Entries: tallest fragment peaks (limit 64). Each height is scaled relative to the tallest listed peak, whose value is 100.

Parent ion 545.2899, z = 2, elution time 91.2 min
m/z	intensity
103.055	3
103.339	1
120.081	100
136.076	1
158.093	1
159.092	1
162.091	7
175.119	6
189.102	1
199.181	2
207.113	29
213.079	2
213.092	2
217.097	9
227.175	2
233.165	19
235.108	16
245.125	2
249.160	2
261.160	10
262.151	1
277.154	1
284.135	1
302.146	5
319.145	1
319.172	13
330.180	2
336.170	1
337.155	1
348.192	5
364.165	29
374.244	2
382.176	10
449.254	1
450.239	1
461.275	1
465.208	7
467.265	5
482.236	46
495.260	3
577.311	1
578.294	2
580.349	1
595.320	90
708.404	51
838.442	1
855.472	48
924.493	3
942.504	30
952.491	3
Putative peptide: FSFIIYGSR
Confidence: 99%
Calculated mass: 1088.5655 Da | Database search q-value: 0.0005 | Order taken from the database: none
Annotated peaks:
103.055	3	?
103.339	1	?
120.081	100	immonium F
136.076	1	immonium Y
158.093	1	y1-17
159.092	1	?
162.091	7	?
175.119	6	y1
189.102	1	?
199.181	2	internal-II-28
207.113	29	a2
213.079	2	?
213.092	2	?
217.097	9	b2-18
227.175	2	internal-II
233.165	19	internal-FI-28
235.108	16	b2
245.125	2	y2-17
249.160	2	internal-IY-28
261.160	10	internal-FI
262.151	1	y2
277.154	1	internal-IY
284.135	1	?
302.146	5	y3-17
319.145	1	?
319.172	13	y3
330.180	2	internal-SFI-18
336.170	1	?
337.155	1	?
348.192	5	internal-SFI
364.165	29	b3-18
374.244	2	internal-FII
382.176	10	b3
449.254	1	?
450.239	1	?
461.275	1	internal-SFII
465.208	7	y4-17
467.265	5	a4
482.236	46	y4
495.260	3	b4
577.311	1	y5-18
578.294	2	y5-17
580.349	1	?
595.320	90	y5
708.404	51	y6
838.442	1	y7-17
855.472	48	y7
924.493	3	y8-18
942.504	30	y8
952.491	3	?

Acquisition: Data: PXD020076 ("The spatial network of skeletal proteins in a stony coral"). The biological material was derived from Stylophora pistillata. The study maps spatial protein–protein interactions among the organic matrix proteins embedded in the skeleton of the stony coral Stylophora pistillata. Cleaned, powdered skeleton was chemically cross-linked with BS3, then decalcified in EDTA, giving EDTA-soluble and EDTA-insoluble protein fractions. Cross-linked peptides were identified by tandem mass spectrometry to build interaction networks. The sample: material: skeleton (cleaned skeletal powder); treatment: BS3 cross-linking; extract: EDTA-soluble skeletal organic matrix. Peptides were produced with trypsin as the protease. The experiment used Q Exactive HF as its mass spectrometer.